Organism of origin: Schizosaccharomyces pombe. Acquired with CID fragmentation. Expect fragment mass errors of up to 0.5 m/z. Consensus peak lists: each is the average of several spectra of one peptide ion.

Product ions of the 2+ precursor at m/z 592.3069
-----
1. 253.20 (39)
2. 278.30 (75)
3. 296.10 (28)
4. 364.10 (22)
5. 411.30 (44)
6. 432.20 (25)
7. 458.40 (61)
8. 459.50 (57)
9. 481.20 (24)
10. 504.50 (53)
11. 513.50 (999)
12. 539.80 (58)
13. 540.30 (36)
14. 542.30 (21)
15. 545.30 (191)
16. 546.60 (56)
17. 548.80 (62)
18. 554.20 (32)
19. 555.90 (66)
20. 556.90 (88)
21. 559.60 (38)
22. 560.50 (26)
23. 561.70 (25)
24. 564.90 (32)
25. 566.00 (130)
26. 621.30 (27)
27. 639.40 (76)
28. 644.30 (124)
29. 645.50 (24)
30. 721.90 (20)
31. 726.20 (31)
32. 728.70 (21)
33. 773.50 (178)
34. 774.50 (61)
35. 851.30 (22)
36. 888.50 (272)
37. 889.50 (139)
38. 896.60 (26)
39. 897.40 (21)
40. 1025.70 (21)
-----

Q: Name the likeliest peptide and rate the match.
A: SAHDEVSGLLR 99%

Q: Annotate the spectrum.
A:
ion	m/z
y4	458.40
y5	545.30
y6	644.30
y7	773.50
y8	888.50
y9	1025.70
y9++	513.50
y10++	548.80
b3	296.10
b4	411.30
b5	540.30
b6	639.40
b7	726.20
b9	896.60
b3-H2O	278.30
b6-H2O	621.30
y7 isotope	774.50
y8 isotope	889.50